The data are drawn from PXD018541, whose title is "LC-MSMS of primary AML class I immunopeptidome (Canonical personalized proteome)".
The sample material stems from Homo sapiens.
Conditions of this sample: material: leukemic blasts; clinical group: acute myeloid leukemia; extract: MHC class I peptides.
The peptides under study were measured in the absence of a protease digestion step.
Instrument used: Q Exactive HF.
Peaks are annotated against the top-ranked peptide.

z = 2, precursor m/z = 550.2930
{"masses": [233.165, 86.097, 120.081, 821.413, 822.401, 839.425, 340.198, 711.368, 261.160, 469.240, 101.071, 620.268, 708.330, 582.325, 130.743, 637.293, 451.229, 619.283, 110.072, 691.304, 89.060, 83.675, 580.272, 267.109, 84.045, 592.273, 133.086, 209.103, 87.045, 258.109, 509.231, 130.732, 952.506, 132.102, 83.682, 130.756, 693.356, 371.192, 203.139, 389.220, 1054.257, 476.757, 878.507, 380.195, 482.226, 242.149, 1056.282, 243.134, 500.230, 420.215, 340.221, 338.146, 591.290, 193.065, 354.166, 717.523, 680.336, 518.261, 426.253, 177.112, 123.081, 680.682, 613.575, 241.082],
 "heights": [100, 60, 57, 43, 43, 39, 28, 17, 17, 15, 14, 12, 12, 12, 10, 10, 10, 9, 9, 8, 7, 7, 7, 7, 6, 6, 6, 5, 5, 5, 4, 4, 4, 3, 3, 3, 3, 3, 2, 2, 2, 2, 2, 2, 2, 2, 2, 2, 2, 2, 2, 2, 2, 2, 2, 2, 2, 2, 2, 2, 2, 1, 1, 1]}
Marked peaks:
m/z 132.102: y1 +L
m/z 203.139: y2 +A
m/z 340.198: y3 +H
m/z 469.240: y4 +E
m/z 582.325: y5 +I
m/z 711.368: y6 +E
m/z 839.425: y7 +Q
m/z 420.215: y7++
m/z 952.506: y8 +I
m/z 476.757: y8++
m/z 261.160: b2 +FI
m/z 389.220: b3 +Q
m/z 518.261: b4 +E
m/z 451.229: y4-H2O
m/z 693.356: y6-H2O
m/z 821.413: y7-H2O
m/z 822.401: y7-NH3
m/z 233.165: a2
m/z 209.103: internal HA
m/z 242.149: internal IQ
m/z 243.134: internal EI
m/z 258.109: internal QE
m/z 267.109: internal EH
m/z 338.146: internal EHA
m/z 371.192: internal IQE
m/z 380.195: internal IEH
m/z 84.045: immonium E-H2O
m/z 86.097: immonium L/I
m/z 101.071: immonium Q
m/z 110.072: immonium H
m/z 120.081: immonium F
Putative peptide: FIQEIEHAL (prob. 0.99)
Formula: C51H78N12O15 | Calculated monoisotopic mass: 1098.5710 Da | Bond coverage: 8 of 8 | From protein: Exocyst complex component 4 (EXOC4, Q96A65)